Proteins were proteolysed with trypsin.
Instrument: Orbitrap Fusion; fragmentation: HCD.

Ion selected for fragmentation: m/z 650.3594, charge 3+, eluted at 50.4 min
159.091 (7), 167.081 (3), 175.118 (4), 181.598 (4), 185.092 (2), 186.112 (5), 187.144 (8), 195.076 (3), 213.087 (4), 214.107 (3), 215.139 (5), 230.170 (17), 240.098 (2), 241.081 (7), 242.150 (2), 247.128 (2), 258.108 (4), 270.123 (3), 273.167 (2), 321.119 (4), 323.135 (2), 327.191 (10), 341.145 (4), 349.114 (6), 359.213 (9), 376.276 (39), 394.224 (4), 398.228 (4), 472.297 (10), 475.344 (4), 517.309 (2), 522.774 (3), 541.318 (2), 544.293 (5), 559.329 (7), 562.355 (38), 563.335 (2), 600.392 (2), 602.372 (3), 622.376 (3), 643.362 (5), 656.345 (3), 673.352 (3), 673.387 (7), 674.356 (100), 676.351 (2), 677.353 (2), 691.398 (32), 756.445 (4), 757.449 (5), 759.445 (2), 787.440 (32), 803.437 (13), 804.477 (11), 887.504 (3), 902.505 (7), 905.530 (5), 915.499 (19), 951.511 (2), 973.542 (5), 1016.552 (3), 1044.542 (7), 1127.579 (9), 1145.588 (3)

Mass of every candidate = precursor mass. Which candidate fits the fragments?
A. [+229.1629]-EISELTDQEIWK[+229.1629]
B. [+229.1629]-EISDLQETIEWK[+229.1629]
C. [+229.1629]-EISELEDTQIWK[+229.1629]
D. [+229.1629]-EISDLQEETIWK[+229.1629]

(B)
Matches among the b and y ions: 8 for A, 13 for B, 5 for C and 10 for D.

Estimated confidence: 99%
Ions assigned: 376.28 y1 | 562.36 y2 | 691.40 y3 | 804.48 y4 | 905.53 y5 | 359.21 b1 | 472.30 b2 | 559.33 b3 | 674.36 b4 | 787.44 b5 | 915.50 b6 | 1044.54 b7 | 1145.59 b8 | 273.17 y2-NH3^2+ | 673.39 y3-H2O | 1016.55 y6-H2O | 541.32 b3-H2O | 656.35 b4-H2O | 1127.58 b8-H2O | 759.45 a5 | 887.50 a6 | 187.14 int TI-CO | 215.14 int TI | 240.10 int QE-H2O | 242.15 int LQ | 258.11 int QE | 159.09 Imm-W | 230.17 intact tag